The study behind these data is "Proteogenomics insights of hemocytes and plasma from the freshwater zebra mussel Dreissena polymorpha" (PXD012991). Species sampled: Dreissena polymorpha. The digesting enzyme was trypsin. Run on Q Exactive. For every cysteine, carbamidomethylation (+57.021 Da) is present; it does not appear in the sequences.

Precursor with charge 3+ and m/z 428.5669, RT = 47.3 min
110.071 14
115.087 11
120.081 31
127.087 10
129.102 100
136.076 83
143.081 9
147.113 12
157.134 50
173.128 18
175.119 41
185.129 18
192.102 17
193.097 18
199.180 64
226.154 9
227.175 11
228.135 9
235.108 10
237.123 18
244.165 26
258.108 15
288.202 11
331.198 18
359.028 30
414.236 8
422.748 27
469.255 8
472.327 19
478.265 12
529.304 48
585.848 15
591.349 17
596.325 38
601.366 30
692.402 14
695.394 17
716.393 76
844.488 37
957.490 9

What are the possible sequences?
1. ALAADFVGNHIR | 0.99

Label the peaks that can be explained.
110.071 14 imm H
115.087 11 n/a
120.081 31 imm F
127.087 10 n/a
129.102 100 n/a
136.076 83 n/a
143.081 9 n/a
147.113 12 n/a
157.134 50 a2
173.128 18 n/a
175.119 41 y1
185.129 18 b2
192.102 17 n/a
193.097 18 n/a
199.180 64 n/a
226.154 9 n/a
227.175 11 n/a
228.135 9 n/a
235.108 10 n/a
237.123 18 n/a
244.165 26 n/a
258.108 15 internal AAD
288.202 11 y2
331.198 18 n/a
359.028 30 n/a
414.236 8 n/a
422.748 27 n/a
469.255 8 n/a
472.327 19 n/a
478.265 12 n/a
529.304 48 n/a
585.848 15 n/a
591.349 17 n/a
596.325 38 y5
601.366 30 n/a
692.402 14 n/a
695.394 17 y6
716.393 76 n/a
844.488 37 n/a
957.490 9 y8